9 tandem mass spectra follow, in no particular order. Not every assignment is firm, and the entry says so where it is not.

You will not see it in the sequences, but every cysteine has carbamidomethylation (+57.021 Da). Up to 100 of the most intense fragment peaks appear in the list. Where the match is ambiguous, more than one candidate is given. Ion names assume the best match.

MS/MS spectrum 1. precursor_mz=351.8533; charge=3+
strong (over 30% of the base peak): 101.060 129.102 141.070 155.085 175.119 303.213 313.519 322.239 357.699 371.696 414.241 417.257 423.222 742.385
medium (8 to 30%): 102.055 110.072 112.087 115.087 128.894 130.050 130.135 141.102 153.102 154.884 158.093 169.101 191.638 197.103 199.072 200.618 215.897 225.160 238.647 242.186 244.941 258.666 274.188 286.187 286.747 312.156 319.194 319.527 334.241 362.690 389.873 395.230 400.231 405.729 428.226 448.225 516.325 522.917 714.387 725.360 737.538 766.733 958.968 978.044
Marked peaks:
175.119,y1 +R
303.213,y2 +K
417.257,y3 +N
516.325,y4 +V
258.666,y4^2
242.186,b2 +KL
158.093,y1-17
286.187,y2-17
400.231,y3-17
200.618,y3-17^2
714.387,y6-98
357.699,y6-98^2
414.241,y7-98^2
225.160,b2-17
319.194,prec-98^3
102.055,imm(E)
112.087,imm(R-17)
Candidate: KLS(ph)EVNKR
Confidence in the match: near certain

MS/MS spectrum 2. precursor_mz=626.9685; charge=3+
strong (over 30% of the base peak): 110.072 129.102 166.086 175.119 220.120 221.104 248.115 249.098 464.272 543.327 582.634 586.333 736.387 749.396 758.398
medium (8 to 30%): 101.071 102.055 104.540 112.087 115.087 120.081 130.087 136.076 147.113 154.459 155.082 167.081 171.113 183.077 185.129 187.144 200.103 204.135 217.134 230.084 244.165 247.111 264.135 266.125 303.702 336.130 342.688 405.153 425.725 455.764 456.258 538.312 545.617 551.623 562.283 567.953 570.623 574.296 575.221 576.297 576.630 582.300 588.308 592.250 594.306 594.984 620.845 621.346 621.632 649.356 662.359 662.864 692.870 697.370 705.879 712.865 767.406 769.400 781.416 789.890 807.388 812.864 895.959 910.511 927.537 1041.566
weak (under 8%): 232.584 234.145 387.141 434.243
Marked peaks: no ion series assigned
Candidate: no confident match

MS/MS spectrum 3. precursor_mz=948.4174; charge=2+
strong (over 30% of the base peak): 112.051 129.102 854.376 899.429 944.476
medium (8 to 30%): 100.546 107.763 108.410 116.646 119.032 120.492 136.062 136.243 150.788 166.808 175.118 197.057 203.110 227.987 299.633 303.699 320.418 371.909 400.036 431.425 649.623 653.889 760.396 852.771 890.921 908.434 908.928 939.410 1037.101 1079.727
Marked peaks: no ion series assigned
Candidate: not identified

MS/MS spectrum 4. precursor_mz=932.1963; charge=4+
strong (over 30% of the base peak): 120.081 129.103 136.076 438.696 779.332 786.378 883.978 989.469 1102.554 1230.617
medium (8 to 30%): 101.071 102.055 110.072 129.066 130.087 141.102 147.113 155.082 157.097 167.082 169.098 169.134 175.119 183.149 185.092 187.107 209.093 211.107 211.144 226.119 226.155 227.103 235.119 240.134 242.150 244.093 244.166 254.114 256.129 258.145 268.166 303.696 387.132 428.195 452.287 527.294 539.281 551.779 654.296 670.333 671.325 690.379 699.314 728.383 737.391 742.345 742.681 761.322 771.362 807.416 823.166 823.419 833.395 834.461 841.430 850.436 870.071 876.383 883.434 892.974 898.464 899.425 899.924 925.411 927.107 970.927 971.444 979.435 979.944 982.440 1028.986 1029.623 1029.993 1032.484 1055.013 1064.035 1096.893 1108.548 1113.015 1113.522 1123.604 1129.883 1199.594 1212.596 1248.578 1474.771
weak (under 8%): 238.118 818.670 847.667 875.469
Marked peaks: no ion series assigned
Candidate: not identified

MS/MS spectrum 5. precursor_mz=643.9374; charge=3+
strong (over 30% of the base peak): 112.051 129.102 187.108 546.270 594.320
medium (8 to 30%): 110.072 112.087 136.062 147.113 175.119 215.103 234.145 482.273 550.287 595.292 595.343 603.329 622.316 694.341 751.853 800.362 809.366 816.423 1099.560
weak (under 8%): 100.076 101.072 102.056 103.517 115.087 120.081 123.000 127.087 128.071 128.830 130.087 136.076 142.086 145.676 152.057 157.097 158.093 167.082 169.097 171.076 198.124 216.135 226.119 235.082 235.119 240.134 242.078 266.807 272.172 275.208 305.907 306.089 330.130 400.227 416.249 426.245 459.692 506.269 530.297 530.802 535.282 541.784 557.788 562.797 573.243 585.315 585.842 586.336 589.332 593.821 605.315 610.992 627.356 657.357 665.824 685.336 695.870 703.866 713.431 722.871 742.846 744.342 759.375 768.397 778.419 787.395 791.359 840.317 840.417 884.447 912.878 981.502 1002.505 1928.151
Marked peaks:
147.113,y1 +K
234.145,y2 +S
215.103,b2 +DV
330.130,b3 +D
129.102,y1-18
130.087,y1-17
216.135,y2-18
416.249,y4-98
778.419,y7-98
1002.505,y9-98
1099.560,y10-98
550.287,y10-98^2
593.821,y11-98^2
622.316,y12-98^2
665.824,y13-98^2
694.341,y14-98^2
751.853,y15-98^2
809.366,y16-98^2
840.317,b16-17^2
187.108,a2
101.072,imm(Q)
110.072,imm(H)
Candidate: DVDDGSGSPHSPHQLS(ph)SK
Confidence in the match: likely
Not ruled out: DVDDGSGSPHS(ph)PHQLSSK (long shot); DVDDGSGSPHSPHQLSS(ph)K (long shot)
The site of the modification is ambiguous.

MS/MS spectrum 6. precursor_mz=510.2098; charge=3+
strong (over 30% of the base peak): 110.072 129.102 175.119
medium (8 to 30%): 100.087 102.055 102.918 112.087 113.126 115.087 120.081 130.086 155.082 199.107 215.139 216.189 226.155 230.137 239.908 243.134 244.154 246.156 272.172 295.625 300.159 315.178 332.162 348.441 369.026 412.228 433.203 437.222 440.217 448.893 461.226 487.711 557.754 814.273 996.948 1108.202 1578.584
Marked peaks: no ion series assigned
Candidate: not identified

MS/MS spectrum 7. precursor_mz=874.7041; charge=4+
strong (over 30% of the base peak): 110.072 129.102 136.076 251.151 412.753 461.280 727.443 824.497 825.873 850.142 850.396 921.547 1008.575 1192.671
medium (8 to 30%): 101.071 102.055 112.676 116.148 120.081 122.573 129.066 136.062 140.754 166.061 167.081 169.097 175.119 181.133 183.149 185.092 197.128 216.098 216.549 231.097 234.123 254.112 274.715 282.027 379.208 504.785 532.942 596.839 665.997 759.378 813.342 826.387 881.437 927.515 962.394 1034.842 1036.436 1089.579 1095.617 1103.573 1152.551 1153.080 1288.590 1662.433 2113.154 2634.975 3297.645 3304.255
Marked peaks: no ion series assigned
Candidate: unidentified

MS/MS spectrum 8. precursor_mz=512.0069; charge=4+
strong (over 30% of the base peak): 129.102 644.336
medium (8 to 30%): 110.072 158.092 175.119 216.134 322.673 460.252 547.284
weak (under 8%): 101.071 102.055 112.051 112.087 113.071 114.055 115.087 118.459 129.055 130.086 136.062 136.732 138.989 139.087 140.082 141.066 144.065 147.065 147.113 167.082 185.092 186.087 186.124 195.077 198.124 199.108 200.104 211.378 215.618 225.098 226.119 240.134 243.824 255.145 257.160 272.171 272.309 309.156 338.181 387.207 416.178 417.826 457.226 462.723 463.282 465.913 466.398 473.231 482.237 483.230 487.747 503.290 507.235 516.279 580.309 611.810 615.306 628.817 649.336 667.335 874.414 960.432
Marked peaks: no ion series assigned
Candidate: none found

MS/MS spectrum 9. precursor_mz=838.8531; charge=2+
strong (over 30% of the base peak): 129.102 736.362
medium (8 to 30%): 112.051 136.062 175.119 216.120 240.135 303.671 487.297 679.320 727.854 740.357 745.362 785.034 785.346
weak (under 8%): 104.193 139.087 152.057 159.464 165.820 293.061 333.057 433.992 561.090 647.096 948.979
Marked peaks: no ion series assigned
Candidate: unassigned

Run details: The sample was obtained from Homo sapiens. Analysis was carried out on Q Exactive HF.